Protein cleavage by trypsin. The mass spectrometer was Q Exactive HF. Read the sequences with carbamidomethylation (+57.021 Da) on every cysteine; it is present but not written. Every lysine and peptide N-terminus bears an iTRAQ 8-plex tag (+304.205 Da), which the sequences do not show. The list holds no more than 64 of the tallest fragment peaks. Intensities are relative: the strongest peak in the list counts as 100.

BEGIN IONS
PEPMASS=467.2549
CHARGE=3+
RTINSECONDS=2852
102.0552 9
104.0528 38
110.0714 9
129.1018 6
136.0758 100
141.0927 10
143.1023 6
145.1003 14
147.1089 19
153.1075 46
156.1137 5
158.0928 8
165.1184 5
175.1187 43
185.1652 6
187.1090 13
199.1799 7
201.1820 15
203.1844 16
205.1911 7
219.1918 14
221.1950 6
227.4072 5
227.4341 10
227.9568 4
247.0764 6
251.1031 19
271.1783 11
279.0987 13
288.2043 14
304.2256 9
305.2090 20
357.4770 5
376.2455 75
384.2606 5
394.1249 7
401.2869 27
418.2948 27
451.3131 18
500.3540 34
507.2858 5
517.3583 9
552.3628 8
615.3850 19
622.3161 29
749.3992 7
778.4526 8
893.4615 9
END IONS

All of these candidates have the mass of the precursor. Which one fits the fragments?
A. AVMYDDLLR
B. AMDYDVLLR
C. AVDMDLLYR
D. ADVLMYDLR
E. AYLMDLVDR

B = AMDYDVLLR.

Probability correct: 0.99
Ions assigned:
y1	175.1187
y2	288.2043
y3	401.2869
y4	500.3540
y5	615.3850
y6	778.4526
y7	893.4615
b1	376.2455
b2	507.2858
b3	622.3161
y1-NH3	158.0928
y2-NH3	271.1783
y3-NH3	384.2606
internal MD	247.0764
internal DY-CO	251.1031
internal DY	279.0987
internal DYD	394.1249
imm M	104.0528
imm Y	136.0758